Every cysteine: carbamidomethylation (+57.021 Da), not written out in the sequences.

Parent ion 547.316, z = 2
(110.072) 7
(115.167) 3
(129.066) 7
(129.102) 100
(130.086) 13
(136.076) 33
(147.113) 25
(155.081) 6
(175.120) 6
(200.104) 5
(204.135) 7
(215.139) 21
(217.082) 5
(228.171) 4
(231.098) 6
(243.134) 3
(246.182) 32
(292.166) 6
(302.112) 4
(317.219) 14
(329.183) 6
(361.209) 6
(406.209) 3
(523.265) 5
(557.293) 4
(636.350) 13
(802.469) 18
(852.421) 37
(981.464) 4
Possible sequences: {"YKNTLIDVK": "99%"}
Formula: C50H84N12O15
Share of listed intensity explained: 61%
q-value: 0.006
Annotation:
(110.072) 7 = n/a
(115.167) 3 = n/a
(129.066) 7 = n/a
(129.102) 100 = y1-H2O
(130.086) 13 = y1-NH3
(136.076) 33 = imm(Y)
(147.113) 25 = y1
(155.081) 6 = n/a
(175.120) 6 = n/a
(200.104) 5 = n/a
(204.135) 7 = n/a
(215.139) 21 = n/a
(217.082) 5 = n/a
(228.171) 4 = y2-H2O
(231.098) 6 = n/a
(243.134) 3 = n/a
(246.182) 32 = y2
(292.166) 6 = b2
(302.112) 4 = n/a
(317.219) 14 = n/a
(329.183) 6 = internal NTL
(361.209) 6 = y3
(406.209) 3 = b3
(523.265) 5 = n/a
(557.293) 4 = n/a
(636.350) 13 = n/a
(802.469) 18 = y7
(852.421) 37 = n/a
(981.464) 4 = n/a

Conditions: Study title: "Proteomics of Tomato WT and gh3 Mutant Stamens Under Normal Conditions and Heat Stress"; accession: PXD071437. The sample was prepared from Solanum lycopersicum. Conditions of this sample: strain: Micro-Tom; material: stamens from 10 mm floral buds. The peptides result from digestion with trypsin. Source instrument: Q Exactive.